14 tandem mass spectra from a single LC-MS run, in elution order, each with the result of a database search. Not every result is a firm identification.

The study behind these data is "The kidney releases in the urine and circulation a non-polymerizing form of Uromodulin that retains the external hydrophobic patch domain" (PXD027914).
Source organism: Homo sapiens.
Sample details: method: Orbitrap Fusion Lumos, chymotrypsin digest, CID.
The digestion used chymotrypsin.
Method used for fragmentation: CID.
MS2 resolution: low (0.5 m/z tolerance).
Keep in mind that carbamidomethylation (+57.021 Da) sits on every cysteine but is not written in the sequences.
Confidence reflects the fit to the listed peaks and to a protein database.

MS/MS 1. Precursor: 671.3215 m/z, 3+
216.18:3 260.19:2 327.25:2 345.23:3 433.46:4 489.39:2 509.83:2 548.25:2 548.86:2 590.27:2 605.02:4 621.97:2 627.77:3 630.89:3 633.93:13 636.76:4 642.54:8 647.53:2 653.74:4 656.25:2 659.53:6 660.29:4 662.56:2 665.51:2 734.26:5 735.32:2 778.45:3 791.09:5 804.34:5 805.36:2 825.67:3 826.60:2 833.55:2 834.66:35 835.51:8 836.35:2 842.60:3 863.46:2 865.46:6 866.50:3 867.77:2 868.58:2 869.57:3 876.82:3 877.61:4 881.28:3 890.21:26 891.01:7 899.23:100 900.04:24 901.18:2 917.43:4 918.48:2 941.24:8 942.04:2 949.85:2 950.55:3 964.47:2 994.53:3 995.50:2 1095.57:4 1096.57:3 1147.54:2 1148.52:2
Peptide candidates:
1. SKESNEELTESCETKKL - 99%
Organism: Homo sapiens
Termini: one end was not made by the enzyme
Residues whose order the peaks leave open: S1-K2, N5-E7, C12-E13, T14-K15
Assigned peaks:
y(15)^2	899.23
y(14)^2	834.66
y(15)-H2O^2	890.21
b(16)^2	941.24
y(7)	865.46
y(13)^2	791.09
b(7)	804.34
b(8)	917.43
y(9)	1095.57
y(10)^2	605.02
b(3)	345.23
y(8)	994.53
b(2)	216.18
y(7) M+1	866.50
y(6)	778.45
y(9) M+1	1096.57
b(15)^2	876.82
y(4)	489.39
y(2)	260.19
b(10)	1147.54
y(8) M+1	995.50
b(8) M+1	918.48
b(7) M+1	805.36
b(10) M+1	1148.52

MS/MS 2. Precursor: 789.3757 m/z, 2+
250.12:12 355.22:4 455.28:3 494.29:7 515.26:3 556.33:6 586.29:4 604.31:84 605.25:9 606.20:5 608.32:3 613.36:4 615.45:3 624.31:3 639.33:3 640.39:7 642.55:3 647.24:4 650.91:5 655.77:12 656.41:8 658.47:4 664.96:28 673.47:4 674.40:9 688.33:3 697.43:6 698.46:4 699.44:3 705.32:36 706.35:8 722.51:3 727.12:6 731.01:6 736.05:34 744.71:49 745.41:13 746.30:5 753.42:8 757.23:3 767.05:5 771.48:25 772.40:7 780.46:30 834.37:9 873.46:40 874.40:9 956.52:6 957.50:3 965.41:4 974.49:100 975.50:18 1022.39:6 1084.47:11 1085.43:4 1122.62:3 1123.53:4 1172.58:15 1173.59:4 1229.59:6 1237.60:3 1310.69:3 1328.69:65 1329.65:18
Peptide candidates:
1. ALRNTGMETPTGVCA - 99%
Organism: Homo sapiens
Termini: one end was not made by the enzyme
Residues whose order the peaks leave open: A1-L2, P10-T11, C14-A15
Assigned peaks:
b(9)	974.49
y(6)	604.31
b(13)	1328.69
b(8)	873.46
y(7)	705.32
b(14)-H2O^2	736.05
prec-H2O^2	780.46
b(13)^2	664.96
b(9) M+1	975.50
b(13) M+1	1329.65
b(11)	1172.58
y(2)	250.12
y(6) M+1	605.25
b(8) M+1	874.40
y(8)	834.37
y(7) M+1	706.35
b(12)	1229.59
b(9)-H2O	956.52
y(13)^2	697.43
b(5)	556.33
y(10)	1022.39
b(6)	613.36
y(11)	1123.53
b(11) M+1	1173.59
y(9)	965.41
y(6)-H2O	586.29
b(4)	455.28
y(12)	1237.60
b(13)-H2O	1310.69

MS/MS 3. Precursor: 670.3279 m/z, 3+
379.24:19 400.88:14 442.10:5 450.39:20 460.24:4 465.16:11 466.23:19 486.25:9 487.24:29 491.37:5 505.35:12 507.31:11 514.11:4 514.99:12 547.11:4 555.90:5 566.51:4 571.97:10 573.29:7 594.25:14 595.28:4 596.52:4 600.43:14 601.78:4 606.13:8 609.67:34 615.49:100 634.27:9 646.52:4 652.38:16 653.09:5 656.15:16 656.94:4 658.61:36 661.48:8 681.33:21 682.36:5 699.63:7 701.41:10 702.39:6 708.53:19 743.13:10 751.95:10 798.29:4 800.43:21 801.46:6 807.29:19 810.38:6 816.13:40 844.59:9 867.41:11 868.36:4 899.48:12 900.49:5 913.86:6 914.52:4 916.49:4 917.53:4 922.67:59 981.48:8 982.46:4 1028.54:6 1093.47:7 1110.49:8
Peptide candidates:
1. RDSTIQVVENGESSQGRF - 99%
Organism: Homo sapiens
Termini: one end was not made by the enzyme
Residues whose order the peaks leave open: R1-T4
Assigned peaks:
b(17)^3	615.49
b(17)^2	922.67
b(15)^2	816.13
b(7)	800.43
y(6)	681.33
b(8)^2	450.39
y(3)	379.24
b(13)^2	708.53
b(7)^2	400.88
b(11)^2	600.43
y(5)	594.25
b(8)	899.48
b(9)^2	514.99
y(4)	507.31
y(8)	867.41
b(14)^2	751.95
b(10)^2	571.97
b(6)	701.41
b(16)^2	844.59
y(9)	981.48
y(10)	1110.49
y(10)-NH3	1093.47
b(5)	573.29
b(9)	1028.54
b(7) M+1	801.46
y(7)	810.38
y(6) M+1	682.36
y(9)^2	491.37
y(10)^2	555.90
b(8) M+1	900.49
y(8) M+1	868.36
y(5) M+1	595.28
y(9) M+1	982.46
b(4)	460.24

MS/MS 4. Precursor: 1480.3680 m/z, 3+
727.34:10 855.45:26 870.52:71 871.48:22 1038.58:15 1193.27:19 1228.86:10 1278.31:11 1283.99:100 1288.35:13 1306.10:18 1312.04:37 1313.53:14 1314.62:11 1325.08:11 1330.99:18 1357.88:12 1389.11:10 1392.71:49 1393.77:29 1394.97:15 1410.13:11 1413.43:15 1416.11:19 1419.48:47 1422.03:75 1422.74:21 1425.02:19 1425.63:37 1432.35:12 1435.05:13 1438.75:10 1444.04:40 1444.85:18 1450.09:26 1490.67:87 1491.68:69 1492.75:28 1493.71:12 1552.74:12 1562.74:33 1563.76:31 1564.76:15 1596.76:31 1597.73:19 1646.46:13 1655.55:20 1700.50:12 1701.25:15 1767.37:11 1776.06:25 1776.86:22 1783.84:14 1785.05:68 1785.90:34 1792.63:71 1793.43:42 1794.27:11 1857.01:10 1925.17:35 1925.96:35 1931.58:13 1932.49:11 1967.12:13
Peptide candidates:
1. TCNVDHKPSNTKVDKTVERKCCVECPPCPAPPVAGPSVF picked at isotope +1 - 70%
2. TCNVDHKPSN(deam)TKVDKTVERKCCVECPPCPAPPVAGPSVF - 20%
Organism: Homo sapiens
Assigned peaks, assuming the first:
y(34)^3	1283.99
y(25)^2	1422.03
y(32)^2	1792.63
y(9)	870.52
b(30)^2	1785.05
y(14)	1392.71
b(24)^2	1444.04
b(34)^3	1312.04
y(34)^2	1925.17
b(14)	1596.76
y(14) M+1	1393.77
b(7)	855.45
b(30)-H2O^2	1776.06
y(9) M+1	871.48
y(21)^2	1193.27
b(14) M+1	1597.73
b(35)^3	1330.99
b(28)^2	1701.25
y(11)	1038.58
b(33)^2	1931.58
b(34)^2	1967.12
y(24)^2	1357.88
y(15)	1552.74
y(30)^2	1700.50
b(6)	727.34

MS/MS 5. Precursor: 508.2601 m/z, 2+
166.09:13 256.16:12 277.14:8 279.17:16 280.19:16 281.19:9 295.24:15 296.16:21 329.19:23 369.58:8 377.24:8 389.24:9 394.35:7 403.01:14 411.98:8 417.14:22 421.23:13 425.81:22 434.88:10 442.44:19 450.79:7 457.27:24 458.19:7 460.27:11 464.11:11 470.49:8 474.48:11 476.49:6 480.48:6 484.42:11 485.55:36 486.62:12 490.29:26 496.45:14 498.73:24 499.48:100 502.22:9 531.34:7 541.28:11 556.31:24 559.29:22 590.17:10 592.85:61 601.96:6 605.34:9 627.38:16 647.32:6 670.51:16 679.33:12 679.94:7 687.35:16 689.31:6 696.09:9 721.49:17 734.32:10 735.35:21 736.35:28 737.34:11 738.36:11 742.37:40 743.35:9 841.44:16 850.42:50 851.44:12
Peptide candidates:
1. SSVDAVKYF - 99%
Organism: Homo sapiens
Termini: one end was not made by the enzyme
Residues whose order the peaks leave open: none
Assigned peaks:
prec-H2O^2	499.48
b(8)	850.42
y(6)	742.37
y(3)	457.27
y(4)	556.31
y(2)	329.19
b(6)	559.29
y(7)	841.44
y(5)	627.38
b(7)	687.35
y(1)	166.09
y(7)^2	421.23
b(8) M+1	851.44
b(3)-H2O	256.16
b(6)-H2O	541.28
b(5)	460.27
y(6) M+1	743.35
b(4)	389.24
a(6)	531.34
y(3) M+1	458.19

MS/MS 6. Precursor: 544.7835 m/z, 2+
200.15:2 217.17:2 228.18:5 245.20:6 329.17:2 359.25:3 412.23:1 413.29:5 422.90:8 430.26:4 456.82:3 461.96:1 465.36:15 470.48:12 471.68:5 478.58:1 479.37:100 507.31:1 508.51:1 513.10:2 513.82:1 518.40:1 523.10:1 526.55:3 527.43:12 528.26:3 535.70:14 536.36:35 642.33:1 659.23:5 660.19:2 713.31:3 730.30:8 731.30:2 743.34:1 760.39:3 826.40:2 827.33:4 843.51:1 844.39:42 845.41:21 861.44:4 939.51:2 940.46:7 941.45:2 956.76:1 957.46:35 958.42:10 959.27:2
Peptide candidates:
1. NLTTDNANIL - 99%
Organism: Homo sapiens
Residues whose order the peaks leave open: N1-L2, T4-A7
Assigned peaks:
b(8)	844.39
b(9)	957.46
b(8) M+1	845.41
prec-H2O^2	535.70
y(5)-NH3 or b(5)-H2O	527.43
b(9) M+1	958.42
b(7)	730.30
b(9)-NH3	940.46
y(2)	245.20
b(2)	228.18
b(8)-NH3	827.33
y(8)	861.44
y(7)	760.39
b(7)-NH3	713.31
y(3)	359.25
a(2)	200.15
b(3)	329.17
b(8)-H2O	826.40
b(7) M+1	731.30
b(9)-H2O	939.51
b(9)-NH3 M+1	941.45

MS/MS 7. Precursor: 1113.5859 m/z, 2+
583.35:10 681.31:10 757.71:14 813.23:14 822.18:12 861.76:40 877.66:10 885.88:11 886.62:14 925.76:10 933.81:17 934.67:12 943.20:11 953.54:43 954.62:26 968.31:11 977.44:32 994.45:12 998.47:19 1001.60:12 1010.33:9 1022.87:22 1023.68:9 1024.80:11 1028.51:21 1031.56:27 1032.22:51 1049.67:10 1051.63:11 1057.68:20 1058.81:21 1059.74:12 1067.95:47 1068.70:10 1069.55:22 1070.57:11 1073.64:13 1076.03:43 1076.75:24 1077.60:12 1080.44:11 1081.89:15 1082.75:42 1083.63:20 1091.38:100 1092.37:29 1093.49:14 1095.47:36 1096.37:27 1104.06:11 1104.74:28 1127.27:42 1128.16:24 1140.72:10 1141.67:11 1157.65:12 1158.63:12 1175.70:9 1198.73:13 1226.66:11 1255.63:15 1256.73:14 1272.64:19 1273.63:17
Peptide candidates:
1. TTTAEREIVRDIKEKLCY picked at isotope +1 - 99%
Residues whose order the peaks leave open: T1-E5, R6-V9, I12-E14, K15-Y18
Assigned peaks:
y(7)	953.54
y(13)^2	861.76
y(7) M+1	954.62
b(11)	1272.64
b(11) M+1	1273.63
b(11)-NH3	1255.63
b(11)-NH3 M+1	1256.73
b(9)	1001.60
b(10)	1157.65
prec-H2O^2	1104.06
y(4)	583.35

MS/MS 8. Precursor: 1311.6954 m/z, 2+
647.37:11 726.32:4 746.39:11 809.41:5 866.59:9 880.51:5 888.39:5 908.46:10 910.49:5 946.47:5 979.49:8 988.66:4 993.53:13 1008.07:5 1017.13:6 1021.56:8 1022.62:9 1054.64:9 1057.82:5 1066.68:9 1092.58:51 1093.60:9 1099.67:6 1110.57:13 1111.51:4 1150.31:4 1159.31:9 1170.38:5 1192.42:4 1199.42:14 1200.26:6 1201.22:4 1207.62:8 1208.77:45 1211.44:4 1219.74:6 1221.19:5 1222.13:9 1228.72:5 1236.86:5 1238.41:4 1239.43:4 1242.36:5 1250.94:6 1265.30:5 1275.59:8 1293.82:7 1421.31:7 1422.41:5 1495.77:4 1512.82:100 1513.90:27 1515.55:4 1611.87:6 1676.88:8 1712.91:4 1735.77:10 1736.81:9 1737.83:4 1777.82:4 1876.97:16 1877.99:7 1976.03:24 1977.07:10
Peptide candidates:
1. IAPVAEEEATVPNNKITVVGVGQVGM - 99%
Organism: Homo sapiens
Termini: one end was not made by the enzyme
Residues whose order the peaks leave open: I1-A2, P3-E6, E7-A9, N13-I16, G20-V21, G22-Q23, G25-M26
Assigned peaks:
y(15)	1512.82
b(11)-H2O	1092.58
b(24)^2	1208.77
y(15) M+1	1513.90
b(19)	1976.03
b(18)	1876.97
b(11)	1110.57
b(10)-H2O	993.53
y(7)	647.37
y(8)	746.39
b(19) M+1	1977.07
b(21)^2	1066.68
b(11)-H2O M+1	1093.60
b(23)^2	1159.31
b(19)-H2O^2	979.49
b(16)	1676.88
y(20)^2	1021.56
b(12)	1207.62
b(18) M+1	1877.99
y(24)^2	1219.74
y(16)	1611.87
y(10)	946.47
b(9)	910.49
b(17)	1777.82
b(11) M+1	1111.51
y(17)	1712.91
y(15)-NH3	1495.77

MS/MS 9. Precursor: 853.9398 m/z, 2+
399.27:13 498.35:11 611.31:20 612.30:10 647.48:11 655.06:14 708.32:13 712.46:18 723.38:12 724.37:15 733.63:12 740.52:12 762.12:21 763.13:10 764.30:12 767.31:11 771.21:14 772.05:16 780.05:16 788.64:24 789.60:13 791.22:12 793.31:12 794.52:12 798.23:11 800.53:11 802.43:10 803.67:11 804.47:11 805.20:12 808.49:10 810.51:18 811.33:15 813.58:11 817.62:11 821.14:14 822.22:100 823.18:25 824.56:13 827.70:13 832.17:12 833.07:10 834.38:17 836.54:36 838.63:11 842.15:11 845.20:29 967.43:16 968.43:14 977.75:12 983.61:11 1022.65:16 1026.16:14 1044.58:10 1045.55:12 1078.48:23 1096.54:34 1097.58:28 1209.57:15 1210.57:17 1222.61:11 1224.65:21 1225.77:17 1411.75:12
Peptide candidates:
1. ALVDVIEDKLKGEMM(ox) - 70%
2. ALVDVIEDKLKGEM(ox)M - 15%
3. ALVDVLEDKLKGEM(ox)M - 15%
Assigned peaks, assuming the first:
y(9)	1096.54
prec-H2O^2	845.20
y(9) M+1	1097.58
y(9)-H2O or b(10)-H2O	1078.48
b(11)	1224.65
y(13)^2	762.12
b(6) or y(5)	611.31
y(12)^2 or a(7)	712.46
b(11) M+1	1225.77
y(7)-H2O	834.38
y(8)	967.43
y(10)	1209.57
y(6)	724.37
y(11)^2	655.06
b(4)	399.27
b(7)	740.52
b(5)	498.35
b(9)	983.61

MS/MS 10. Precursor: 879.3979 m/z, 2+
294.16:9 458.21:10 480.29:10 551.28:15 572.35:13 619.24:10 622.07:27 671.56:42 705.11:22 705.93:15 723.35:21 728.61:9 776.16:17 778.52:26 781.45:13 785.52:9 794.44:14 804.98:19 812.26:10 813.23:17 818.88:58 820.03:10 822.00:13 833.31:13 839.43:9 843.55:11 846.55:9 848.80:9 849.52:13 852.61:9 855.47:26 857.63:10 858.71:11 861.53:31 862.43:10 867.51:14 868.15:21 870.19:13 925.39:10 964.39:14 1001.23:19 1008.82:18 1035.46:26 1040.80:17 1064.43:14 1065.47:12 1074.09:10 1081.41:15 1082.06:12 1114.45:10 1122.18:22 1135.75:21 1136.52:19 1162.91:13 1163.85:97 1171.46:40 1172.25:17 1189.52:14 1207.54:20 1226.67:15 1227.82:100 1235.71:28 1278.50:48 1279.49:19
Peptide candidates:
1. ALDFEQEMATAASSSSL - 90%
Termini: one end was not made by the enzyme
Residues whose order the peaks leave open: A1-E7, T10-A11, S13-L17
Assigned peaks:
b(12)	1278.50
b(9)	1035.46
y(8)	723.35
b(11)	1207.54
b(12) M+1	1279.49
y(6)	551.28
b(8)	964.39
b(11)-H2O	1189.52
y(9)	794.44
b(7)	833.31
y(10)	925.39
y(5)	480.29

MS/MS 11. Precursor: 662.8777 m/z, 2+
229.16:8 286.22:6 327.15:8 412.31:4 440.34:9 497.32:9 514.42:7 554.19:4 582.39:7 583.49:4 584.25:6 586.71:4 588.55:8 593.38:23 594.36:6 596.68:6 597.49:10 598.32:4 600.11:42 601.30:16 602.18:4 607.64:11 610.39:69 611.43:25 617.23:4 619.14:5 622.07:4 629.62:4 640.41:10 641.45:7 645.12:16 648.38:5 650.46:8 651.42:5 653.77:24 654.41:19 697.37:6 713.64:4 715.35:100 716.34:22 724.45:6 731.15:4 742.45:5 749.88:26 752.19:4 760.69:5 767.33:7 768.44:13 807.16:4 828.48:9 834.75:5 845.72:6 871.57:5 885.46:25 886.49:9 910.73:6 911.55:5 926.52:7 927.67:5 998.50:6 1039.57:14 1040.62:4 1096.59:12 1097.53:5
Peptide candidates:
1. VINIGIGGSDLGPL - 99%
Organism: Homo sapiens
Termini: one end was not made by the enzyme
Residues whose order the peaks leave open: V1-N3, P13-L14
Assigned peaks:
y(8)	715.35
b(6)	610.39
y(10)	885.46
b(6) M+1	611.43
prec-H2O^2	653.77
b(6)-NH3	593.38
y(8) M+1	716.34
y(6)	601.30
b(11)	1039.57
b(12)	1096.59
y(7)-H2O	640.41
b(4)	440.34
y(9)	828.48
b(5)	497.32
y(10) M+1	886.49
b(3)	327.15
b(7)-NH3	650.46
y(2)	229.16
y(5)	514.42
b(10)	926.52
a(6)	582.39
y(11)	998.50
b(8)	724.45
y(3)	286.22
b(6)-NH3 M+1	594.36
y(8)-H2O	697.37
b(10) M+1	927.67
b(12) M+1	1097.53
b(11) M+1	1040.62
y(6) M+1	602.18
a(4)	412.31

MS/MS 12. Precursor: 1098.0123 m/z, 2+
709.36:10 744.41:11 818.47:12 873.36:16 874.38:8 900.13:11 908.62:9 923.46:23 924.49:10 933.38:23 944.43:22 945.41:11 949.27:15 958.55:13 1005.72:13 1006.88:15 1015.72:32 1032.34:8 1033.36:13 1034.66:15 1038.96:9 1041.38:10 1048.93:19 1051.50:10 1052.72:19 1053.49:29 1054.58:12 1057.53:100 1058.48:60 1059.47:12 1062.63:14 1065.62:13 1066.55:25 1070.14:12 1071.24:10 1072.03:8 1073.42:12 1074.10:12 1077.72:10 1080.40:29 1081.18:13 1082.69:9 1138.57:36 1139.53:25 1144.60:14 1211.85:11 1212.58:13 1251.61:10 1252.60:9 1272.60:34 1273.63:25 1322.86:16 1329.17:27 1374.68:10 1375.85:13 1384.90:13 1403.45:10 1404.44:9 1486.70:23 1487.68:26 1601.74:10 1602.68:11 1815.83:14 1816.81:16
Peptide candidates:
1. GQSRDAEEAISQTIDTIVDM(ox) - 99%
Organism: Homo sapiens
Termini: one end was not made by the enzyme
Residues whose order the peaks leave open: G1-Q2, S3-E7, T13-I14, T16-I17, V18-D19
Assigned peaks:
b(10)	1057.53
b(10) M+1	1058.48
y(10)	1138.57
b(12)	1272.60
b(19)^2	1015.72
b(14) M+1	1487.68
b(12) M+1	1273.63
y(10) M+1	1139.53
y(8)	923.46
b(14)	1486.70
b(9)	944.43
b(17) M+1	1816.81
b(8)	873.36
b(11)	1144.60
b(17)	1815.83
y(18)^2	1005.72
b(15) M+1	1602.68
b(9) M+1	945.41
b(7)	744.41
y(8) M+1	924.49
b(15)	1601.74
y(9)	1051.50
y(11)	1251.61
y(6)	709.36
y(11) M+1	1252.60
b(17)^2	908.62
b(8) M+1	874.38

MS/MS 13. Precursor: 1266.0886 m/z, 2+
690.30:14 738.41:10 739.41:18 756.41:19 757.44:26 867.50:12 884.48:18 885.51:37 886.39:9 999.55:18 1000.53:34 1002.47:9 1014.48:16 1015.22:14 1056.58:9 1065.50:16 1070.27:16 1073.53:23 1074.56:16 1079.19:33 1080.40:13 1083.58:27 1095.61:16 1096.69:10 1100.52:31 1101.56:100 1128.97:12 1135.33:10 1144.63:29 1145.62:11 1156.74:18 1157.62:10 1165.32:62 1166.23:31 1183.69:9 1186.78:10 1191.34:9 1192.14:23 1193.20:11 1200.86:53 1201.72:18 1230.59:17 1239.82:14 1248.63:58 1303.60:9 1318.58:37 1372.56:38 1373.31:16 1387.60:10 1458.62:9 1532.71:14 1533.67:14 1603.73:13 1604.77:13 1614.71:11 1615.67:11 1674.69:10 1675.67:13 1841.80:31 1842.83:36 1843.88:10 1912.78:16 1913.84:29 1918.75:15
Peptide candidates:
1. ISGQEVNEAACDIARQVADEGDAL - 99%
Organism: Homo sapiens
Termini: one end was not made by the enzyme
Residues whose order the peaks leave open: I1-E8, D12-I13, Q16-V17, D19-E20, G21-D22, A23-L24
Assigned peaks:
b(22)^2	1165.32
b(23)^2 or y(23)-H2O^2	1200.86
y(13)	1372.56
b(17) M+1	1842.83
b(20)^2	1079.19
b(17)	1841.80
y(11)	1144.63
y(10)	1073.53
b(10)	999.55
b(18)	1912.78
y(10) M+1	1074.56
y(14) M+1	1533.67
y(14)	1532.71
y(7)	690.30
y(16) M+1	1675.67
y(15)	1603.73
y(15) M+1	1604.77
y(11) M+1	1145.62
b(15)	1614.71
b(15) M+1	1615.67
b(13)	1387.60
y(16)	1674.69
b(14)	1458.62
y(10)-NH3	1056.58

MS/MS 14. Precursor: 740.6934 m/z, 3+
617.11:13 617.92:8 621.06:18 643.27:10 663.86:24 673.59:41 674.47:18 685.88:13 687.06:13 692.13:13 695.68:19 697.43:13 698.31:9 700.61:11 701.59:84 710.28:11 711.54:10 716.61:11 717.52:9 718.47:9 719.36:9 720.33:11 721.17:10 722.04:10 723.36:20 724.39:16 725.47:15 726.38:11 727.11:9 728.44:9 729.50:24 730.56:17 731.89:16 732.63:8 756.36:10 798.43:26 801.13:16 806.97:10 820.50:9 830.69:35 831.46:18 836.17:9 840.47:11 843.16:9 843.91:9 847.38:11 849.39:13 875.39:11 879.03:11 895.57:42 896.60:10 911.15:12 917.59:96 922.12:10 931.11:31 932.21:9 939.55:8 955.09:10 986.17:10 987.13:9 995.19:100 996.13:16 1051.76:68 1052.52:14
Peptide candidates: no peptide assigned